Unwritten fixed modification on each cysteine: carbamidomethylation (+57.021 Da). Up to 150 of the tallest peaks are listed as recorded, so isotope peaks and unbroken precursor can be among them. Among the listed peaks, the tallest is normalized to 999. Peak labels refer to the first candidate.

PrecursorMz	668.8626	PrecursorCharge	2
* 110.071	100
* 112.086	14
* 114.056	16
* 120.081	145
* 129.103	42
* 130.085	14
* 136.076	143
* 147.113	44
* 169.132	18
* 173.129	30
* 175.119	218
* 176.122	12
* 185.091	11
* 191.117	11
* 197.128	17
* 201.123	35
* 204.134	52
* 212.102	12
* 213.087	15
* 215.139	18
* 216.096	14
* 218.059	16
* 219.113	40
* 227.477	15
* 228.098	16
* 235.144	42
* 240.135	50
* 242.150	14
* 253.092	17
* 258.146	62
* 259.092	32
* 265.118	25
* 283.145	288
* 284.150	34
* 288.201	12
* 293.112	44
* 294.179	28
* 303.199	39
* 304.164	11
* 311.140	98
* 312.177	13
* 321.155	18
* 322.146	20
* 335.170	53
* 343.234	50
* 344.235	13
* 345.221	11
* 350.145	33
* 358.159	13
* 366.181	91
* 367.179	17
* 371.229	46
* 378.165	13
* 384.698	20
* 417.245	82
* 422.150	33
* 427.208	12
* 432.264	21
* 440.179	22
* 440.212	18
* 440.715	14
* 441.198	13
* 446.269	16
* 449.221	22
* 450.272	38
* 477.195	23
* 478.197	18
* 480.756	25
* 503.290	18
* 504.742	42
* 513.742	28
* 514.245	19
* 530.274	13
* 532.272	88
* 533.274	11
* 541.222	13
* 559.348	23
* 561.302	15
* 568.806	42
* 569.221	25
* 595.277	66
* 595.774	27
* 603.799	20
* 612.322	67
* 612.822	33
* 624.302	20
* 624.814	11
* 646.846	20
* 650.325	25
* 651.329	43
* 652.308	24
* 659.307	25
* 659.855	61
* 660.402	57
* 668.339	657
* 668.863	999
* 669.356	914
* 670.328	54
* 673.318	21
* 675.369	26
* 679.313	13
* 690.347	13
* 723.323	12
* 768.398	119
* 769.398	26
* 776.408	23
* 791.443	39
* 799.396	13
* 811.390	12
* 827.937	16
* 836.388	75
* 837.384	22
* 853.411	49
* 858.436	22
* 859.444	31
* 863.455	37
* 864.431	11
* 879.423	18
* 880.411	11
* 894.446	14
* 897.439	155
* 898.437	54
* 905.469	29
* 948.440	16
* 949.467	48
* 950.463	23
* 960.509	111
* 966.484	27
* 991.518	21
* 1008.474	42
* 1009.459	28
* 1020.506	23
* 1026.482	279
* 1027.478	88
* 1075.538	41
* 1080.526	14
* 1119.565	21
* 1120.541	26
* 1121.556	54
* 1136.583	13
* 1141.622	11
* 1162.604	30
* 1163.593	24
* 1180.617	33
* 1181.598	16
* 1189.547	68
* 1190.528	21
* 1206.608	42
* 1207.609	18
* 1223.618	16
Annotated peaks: 432.264: y4, 561.302: y5 +E, 690.347: y6 +E, 853.411: y7 +Y, 427.208: y7^2, 966.484: y8 +I, 1136.583: y10 +GL, 568.806: y10^2, 1223.618: y11 +S, 612.322: y11^2, 201.123: b2 +IS, 258.146: b3 +G, 371.229: b4 +L, 776.408: b7 +IYE, 905.469: b8 +E, 1162.604: b10 +TR, 673.318: y6-NH3, 836.388: y7-NH3, 949.467: y8-NH3, 1119.565: y10-NH3, 1206.608: y11-NH3, 603.799: y11-NH3^2, 240.135: b3-H2O, 173.129: a2, 343.234: a4, 659.855: parent-H2O^2, 668.863: parent^2, 112.086: Imm-R-NH3, 136.076: Imm-Y, 344.235: a4 M+1, 612.822: y11^2 M+1, 837.384: y7-NH3 M+1, 950.463: y8-NH3 M+1, 1207.609: y11-NH3 M+1
Rank 1: ISGLIYEETRGV (high)
Modifications: none; Elemental formula: C59H97N15O20; Theoretical neutral mass: 1335.7034 Da; Error: +5.4 ppm; Cleavages seen: 9 of 11; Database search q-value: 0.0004; Peptide ends: one end was not made by the enzyme

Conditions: The biological material was derived from Bos taurus. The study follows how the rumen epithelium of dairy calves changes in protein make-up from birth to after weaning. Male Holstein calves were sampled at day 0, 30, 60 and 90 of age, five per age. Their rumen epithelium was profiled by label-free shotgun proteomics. Digested with trypsin. Recorded with HCD fragmentation (instrument: Q Exactive HF).